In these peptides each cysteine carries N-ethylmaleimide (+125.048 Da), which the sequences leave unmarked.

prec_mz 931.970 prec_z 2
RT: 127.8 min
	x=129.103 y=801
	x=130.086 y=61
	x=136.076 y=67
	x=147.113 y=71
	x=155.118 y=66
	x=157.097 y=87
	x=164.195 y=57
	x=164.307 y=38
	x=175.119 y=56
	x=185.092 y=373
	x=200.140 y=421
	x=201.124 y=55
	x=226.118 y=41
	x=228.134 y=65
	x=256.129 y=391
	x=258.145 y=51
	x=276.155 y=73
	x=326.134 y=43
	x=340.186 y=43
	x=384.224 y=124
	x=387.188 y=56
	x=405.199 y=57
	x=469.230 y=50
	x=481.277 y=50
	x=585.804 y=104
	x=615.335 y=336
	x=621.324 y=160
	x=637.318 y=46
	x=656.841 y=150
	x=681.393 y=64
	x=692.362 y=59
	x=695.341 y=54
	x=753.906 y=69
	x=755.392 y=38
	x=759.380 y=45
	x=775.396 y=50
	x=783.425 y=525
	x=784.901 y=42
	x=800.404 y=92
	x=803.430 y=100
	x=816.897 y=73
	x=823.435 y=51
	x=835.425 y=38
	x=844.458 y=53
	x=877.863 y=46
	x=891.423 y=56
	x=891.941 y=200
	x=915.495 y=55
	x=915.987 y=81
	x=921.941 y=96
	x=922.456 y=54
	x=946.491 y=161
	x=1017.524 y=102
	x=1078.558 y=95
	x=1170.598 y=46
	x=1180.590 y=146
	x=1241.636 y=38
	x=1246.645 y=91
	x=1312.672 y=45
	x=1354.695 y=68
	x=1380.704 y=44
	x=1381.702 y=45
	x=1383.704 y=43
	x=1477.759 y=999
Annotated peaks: -
Proposed sequence: no reliable match
Precursor neutral mass: 1861.925 Da

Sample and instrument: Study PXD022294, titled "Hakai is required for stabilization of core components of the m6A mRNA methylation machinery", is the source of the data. Organism: Drosophila melanogaster. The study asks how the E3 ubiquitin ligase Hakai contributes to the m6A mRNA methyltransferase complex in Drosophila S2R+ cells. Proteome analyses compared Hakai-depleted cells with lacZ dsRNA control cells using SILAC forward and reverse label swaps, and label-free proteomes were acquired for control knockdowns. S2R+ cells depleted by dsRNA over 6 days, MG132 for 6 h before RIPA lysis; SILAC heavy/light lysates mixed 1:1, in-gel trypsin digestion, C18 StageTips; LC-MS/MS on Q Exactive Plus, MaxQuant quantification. Conditions of this sample: strain: S2R+; material: cells; genotype: control knockdown (lacZ dsRNA). Digestion: trypsin. The instrument was Q Exactive Plus, and the fragmentation method was HCD.